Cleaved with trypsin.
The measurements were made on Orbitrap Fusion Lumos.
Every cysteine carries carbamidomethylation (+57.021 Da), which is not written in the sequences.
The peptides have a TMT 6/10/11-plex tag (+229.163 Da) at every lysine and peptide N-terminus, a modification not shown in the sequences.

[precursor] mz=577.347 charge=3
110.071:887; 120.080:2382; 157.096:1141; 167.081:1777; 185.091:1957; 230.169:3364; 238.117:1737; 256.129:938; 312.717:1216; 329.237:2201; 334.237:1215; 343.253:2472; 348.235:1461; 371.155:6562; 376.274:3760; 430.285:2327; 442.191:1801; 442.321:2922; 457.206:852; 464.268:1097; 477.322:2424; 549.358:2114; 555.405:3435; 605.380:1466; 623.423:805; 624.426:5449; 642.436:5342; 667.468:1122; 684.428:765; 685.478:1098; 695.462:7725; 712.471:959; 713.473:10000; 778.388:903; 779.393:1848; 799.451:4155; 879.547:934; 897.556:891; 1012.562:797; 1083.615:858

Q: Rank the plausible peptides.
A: LPPFDVNLQTK (0.99)

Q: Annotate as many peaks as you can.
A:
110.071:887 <unassigned>; 120.080:2382 <Imm-F>; 157.096:1141 <unassigned>; 167.081:1777 <unassigned>; 185.091:1957 <unassigned>; 230.169:3364 <intact tag>; 238.117:1737 <unassigned>; 256.129:938 <unassigned>; 312.717:1216 <unassigned>; 329.237:2201 <unassigned>; 334.237:1215 <unassigned>; 343.253:2472 <b1>; 348.235:1461 <unassigned>; 371.155:6562 <unassigned>; 376.274:3760 <y1>; 430.285:2327 <unassigned>; 442.191:1801 <unassigned>; 442.321:2922 <unassigned>; 457.206:852 <unassigned>; 464.268:1097 <unassigned>; 477.322:2424 <y2>; 549.358:2114 <unassigned>; 555.405:3435 <unassigned>; 605.380:1466 <y3>; 623.423:805 <unassigned>; 624.426:5449 <unassigned>; 642.436:5342 <unassigned>; 667.468:1122 <unassigned>; 684.428:765 <b4>; 685.478:1098 <unassigned>; 695.462:7725 <unassigned>; 712.471:959 <unassigned>; 713.473:10000 <unassigned>; 778.388:903 <unassigned>; 779.393:1848 <unassigned>; 799.451:4155 <b5>; 879.547:934 <unassigned>; 897.556:891 <unassigned>; 1012.562:797 <b7>; 1083.615:858 <unassigned>

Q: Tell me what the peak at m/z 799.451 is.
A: The peak at m/z 799.451 is assigned to b5, which represents the first 5 residues (LPPFD), charge 1+.